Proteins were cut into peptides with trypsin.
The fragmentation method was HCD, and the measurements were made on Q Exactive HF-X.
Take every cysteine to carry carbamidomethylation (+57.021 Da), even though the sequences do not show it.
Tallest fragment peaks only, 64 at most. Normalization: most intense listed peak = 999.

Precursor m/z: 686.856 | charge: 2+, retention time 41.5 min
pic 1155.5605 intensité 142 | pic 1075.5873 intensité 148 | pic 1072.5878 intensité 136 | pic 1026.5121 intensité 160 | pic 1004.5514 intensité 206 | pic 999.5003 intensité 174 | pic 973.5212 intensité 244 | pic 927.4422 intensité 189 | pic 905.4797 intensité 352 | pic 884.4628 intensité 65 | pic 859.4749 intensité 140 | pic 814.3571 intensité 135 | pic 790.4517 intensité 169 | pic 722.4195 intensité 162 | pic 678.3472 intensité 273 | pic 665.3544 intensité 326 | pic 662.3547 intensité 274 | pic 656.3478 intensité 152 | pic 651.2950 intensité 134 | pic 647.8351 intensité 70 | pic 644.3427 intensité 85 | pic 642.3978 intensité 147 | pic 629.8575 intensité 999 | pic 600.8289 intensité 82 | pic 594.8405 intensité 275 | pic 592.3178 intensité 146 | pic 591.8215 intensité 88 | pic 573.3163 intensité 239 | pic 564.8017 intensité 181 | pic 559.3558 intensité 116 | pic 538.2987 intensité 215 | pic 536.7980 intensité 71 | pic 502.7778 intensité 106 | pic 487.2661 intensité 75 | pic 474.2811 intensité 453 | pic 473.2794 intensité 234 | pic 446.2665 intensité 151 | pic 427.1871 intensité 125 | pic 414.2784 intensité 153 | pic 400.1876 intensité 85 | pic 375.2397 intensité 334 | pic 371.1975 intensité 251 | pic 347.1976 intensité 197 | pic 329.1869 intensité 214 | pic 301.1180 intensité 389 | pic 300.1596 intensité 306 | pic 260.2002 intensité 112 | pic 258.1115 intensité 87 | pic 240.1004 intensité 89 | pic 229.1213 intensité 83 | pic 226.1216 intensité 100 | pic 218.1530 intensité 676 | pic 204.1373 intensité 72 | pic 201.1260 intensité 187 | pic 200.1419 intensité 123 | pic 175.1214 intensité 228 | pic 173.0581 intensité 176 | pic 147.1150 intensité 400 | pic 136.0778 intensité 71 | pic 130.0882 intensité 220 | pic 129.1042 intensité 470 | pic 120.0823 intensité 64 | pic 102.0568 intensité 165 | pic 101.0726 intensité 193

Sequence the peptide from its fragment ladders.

With a charge of 2+, the precursor at m/z 686.856 amounts to 1371.697 Da as a neutral molecule.

y ions: C-terminus first, starting mass water plus a proton (19.018):
y1 147.1150: +128.0972 = K
y2 218.1530: +71.0380 = A
y3 347.1976: +129.0446 = E
y4 446.2665: +99.0689 = V
y5 559.3558: +113.0893 = L/I
y6 722.4195: +163.0637 = Y
y7 859.4749: +137.0554 = H
y8 973.5212: +114.0463 = N
y9 1072.5878: +99.0666 = V
Final y -> MH+: 300.12 = a gap that may be H + Y, or N + W (this step gives no order)

From the N-terminus, the b series, with one proton (1.007) as its origin:
b? 173.0581: +172.0508 = a gap that may be D + G (this step gives no order)
b? 301.1180: +128.0599 = Q
b? 400.1876: +99.0696 = V
b? 651.2950: +251.1074 = a gap that may be H + N (this step gives no order)
b? 814.3571: +163.0621 = Y
b? 927.4422: +113.0851 = L/I
b? 1026.5121: +99.0699 = V
b? 1155.5605: +129.0484 = E
Step from the final b ion to the whole peptide (MH+ - H2O): 199.13 = a gap that may be A + K (this step gives no order)

What the steps support is (172.0508 Da)QVNHYLVEAK; they leave the rest open. Mass does not tell L from I, so L stands for either.

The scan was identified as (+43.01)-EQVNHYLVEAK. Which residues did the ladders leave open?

Gap 172.0508 -> (+43.01)-E (172.048)
Calculated mass 1371.678 Da; observed 1371.697 Da.

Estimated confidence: 90%
Peak annotations: 147.12 y1, 218.15 y2, 347.20 y3, 446.27 y4, 559.36 y5, 722.42 y6, 859.47 y7, 973.52 y8, 487.27 y8++, 1072.59 y9, 536.80 y9++, 600.83 y10++, 173.06 b1, 301.12 b2, 400.19 b3, 651.30 b5, 814.36 b6, 927.44 b7, 1026.51 b8, 1155.56 b9, 129.10 y1-H2O, 130.09 y1-NH3, 200.14 y2-H2O, 201.13 y2-NH3, 329.19 y3-H2O, 591.82 y10-H2O++, 592.32 y10-NH3++, 678.35 precursor-NH3++, 300.16 internal VEA, 101.07 imm. Q, 102.06 imm. E, 136.08 imm. Y